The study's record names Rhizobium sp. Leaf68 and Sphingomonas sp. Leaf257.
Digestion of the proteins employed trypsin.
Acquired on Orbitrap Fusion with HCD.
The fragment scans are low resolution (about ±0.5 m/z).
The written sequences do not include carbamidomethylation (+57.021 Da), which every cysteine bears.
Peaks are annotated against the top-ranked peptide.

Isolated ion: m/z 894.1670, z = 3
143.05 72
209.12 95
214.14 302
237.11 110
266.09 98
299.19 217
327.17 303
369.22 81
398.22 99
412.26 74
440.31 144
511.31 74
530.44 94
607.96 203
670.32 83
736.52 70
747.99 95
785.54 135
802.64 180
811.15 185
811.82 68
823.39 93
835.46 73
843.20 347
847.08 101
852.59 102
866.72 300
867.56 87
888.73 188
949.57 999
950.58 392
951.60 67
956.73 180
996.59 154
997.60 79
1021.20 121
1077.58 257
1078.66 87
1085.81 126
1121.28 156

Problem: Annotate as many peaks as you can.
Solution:
- 143.05: b2
- 214.14: b3
- 299.19: a4
- 327.17: b4
- 412.26: a5
- 440.31: b5
- 511.31: b6
- 607.96: y10²⁺
- 747.99: y19³⁺
- 785.54: y13-H2O²⁺ or y20³⁺
- 802.64: b15²⁺
- 823.39: y21³⁺
- 835.46: y7-NH3
- 843.20: y14²⁺
- 847.08: y22³⁺
- 852.59: y7
- 866.72: b16²⁺
- 949.57: y8
- 950.58: y8 isotope
- 956.73: y16²⁺
- 996.59: b10
- 997.60: b10 isotope
- 1021.20: y17²⁺
- 1077.58: y9
- 1078.66: y9 isotope
- 1085.81: y18²⁺
- 1121.28: y19²⁺

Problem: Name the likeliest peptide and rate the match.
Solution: AAAILAEEKVPLFIHQPSYSILNR (confidence 0.99)

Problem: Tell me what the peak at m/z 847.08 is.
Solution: The signal at m/z 847.08 is annotated y22³⁺: the last 22 residues (AILAEEKVPLFIHQPSYSILNR), charge 3+.

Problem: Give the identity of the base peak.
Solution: m/z 949.57 is labelled y8, which refers to the last 8 residues (PSYSILNR), charge 1+.